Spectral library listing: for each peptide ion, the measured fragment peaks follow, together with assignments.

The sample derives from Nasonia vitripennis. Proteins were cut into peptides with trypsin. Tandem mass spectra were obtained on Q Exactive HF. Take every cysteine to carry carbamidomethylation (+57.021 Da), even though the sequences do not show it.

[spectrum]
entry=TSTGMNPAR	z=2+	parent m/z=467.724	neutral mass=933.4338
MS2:
70.066	0.159 "imm(P)"
72.081	0.254
74.061	0.419 "a1"
84.045	0.280
84.081	0.323
86.097	0.409
98.060	0.062
101.071	0.197
102.055	0.396
104.053	0.142 "imm(M)"
110.071	0.421
115.087	0.257
120.081	0.117
126.055	0.112
129.102	1.000
130.086	0.331
136.075	0.124
141.065	0.056
143.081	0.278
147.113	0.583
159.077	0.317
161.092	0.395 "a2"
171.076	0.237 "b2-H2O"
173.091	0.141
175.119	0.152 "y1"
187.071	0.062
187.143	0.126
189.086	0.345 "b2"
190.052	0.120
199.071	0.163
201.086	0.179
203.102	0.062
215.140	0.059
224.102	0.067
239.112	0.058
240.098	0.052
244.165	0.272
258.107	0.112
258.143	0.179
270.106	0.057
275.170	0.128
292.102	0.165
329.144	0.107 "b4-H2O"
336.128	0.054
343.207	0.325 "y3"
354.140	0.309
364.676	0.205 "y7-H2O 2+"
388.255	0.059
423.194	0.052
439.231	0.061
457.252	0.291 "y4"
499.287	0.058
516.311	0.138
588.290	0.161 "y5"
603.382	0.107
627.335	0.057
630.354	0.053
645.316	0.409 "y6"
704.371	0.067
705.378	0.113
716.392	0.061
717.395	0.062
734.417	0.159
746.354	0.364 "y7"
How sure: 99%